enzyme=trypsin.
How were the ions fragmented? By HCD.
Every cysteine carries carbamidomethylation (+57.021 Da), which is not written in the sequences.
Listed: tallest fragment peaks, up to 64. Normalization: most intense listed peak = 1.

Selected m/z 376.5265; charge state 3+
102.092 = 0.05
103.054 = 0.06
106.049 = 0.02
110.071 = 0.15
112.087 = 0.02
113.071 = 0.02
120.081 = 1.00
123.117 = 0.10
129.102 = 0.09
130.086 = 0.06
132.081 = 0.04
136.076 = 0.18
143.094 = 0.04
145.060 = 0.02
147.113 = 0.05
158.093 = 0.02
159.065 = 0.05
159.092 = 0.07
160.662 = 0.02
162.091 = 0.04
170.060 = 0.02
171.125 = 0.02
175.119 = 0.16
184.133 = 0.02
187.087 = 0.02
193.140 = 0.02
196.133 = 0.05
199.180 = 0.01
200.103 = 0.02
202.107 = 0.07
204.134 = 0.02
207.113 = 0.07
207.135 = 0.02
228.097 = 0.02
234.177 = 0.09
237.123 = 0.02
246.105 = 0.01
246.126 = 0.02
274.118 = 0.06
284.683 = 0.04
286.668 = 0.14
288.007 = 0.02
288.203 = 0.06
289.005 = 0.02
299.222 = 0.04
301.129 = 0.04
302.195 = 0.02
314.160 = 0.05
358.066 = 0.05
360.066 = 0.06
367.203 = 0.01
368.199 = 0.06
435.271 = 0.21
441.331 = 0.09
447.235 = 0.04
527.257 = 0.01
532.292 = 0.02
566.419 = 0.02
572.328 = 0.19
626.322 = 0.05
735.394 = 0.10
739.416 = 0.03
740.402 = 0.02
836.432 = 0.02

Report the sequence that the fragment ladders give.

With a charge of 3+, the precursor at m/z 376.5265 amounts to 1126.558 Da as a neutral molecule.

y series, read from the C-terminus, beginning at water plus a proton (19.018):
y1 175.119: +156.101 = R
y2 288.203: +113.084 = L/I
y3 435.271: +147.068 = F
y4 572.328: +137.057 = H
y5 735.394: +163.066 = Y
y6 836.432: +101.038 = T
From the final y ion to the full peptide (MH+): 291.13 = maybe Q + Y; order not shown

The steps fix [gap 291.13]TYHFLR, where a mass stands for residues that they leave open. L stands for leucine or isoleucine, which have the same mass.

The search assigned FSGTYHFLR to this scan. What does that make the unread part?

291.13: FSG, 291.122 by calculation
The peptide's calculated mass is 1126.556 Da.

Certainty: 99%
Explained peaks:
110.07: imm. H
112.09: imm. R-NH3
120.08: imm. F
136.08: imm. Y
145.06: int. SG
158.09: y1-NH3+
175.12: y1+
207.11: a2+
274.12: b3-H2O+
286.67: y4++
288.20: y2+
301.13: int. YH
368.20: y5++
435.27: y3+
447.24: y7++
572.33: y4+
735.39: y5+
836.43: y6+